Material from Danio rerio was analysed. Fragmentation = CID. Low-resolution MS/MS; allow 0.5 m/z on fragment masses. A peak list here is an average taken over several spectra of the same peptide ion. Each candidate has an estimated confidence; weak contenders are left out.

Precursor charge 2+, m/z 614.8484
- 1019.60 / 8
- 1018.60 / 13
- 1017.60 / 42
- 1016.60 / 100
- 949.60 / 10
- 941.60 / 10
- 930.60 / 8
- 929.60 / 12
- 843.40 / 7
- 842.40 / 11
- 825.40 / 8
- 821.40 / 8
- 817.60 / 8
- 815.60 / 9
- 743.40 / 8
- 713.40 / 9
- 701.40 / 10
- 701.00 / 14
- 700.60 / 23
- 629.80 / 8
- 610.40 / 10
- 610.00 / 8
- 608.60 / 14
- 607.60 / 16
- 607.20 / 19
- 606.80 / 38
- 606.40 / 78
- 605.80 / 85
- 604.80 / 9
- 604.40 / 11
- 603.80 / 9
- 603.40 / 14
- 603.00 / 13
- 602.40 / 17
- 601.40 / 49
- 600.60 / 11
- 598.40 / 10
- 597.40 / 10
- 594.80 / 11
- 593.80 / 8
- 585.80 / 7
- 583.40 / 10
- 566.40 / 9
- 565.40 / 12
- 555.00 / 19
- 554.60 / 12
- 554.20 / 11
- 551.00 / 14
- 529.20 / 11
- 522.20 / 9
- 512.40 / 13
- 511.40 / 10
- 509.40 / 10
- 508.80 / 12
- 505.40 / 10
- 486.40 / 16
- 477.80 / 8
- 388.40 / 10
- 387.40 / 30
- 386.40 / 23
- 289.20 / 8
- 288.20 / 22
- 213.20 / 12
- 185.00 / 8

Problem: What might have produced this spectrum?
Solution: VLSNDVDVVLR
Match probability: 0.99

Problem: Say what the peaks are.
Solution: 288.20 [y2], 387.40 [y3], 486.40 [y4], 601.40 [y5], 700.60 [y6], 815.60 [y7], 929.60 [y8], 1016.60 [y9], 508.80 [y9++], 565.40 [y10++], 213.20 [b2], 743.40 [b7], 842.40 [b8], 941.60 [b9], 583.40 [y5-H2O], 511.40 [b5-H2O], 610.40 [b6-H2O], 605.80 [precursor-H2O++], 388.40 [y3 isotope], 602.40 [y5 isotope], 843.40 [b8 isotope], 930.60 [y8 isotope], 1017.60 [y9 isotope]

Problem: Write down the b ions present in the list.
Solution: b2, b7, b8 and b9.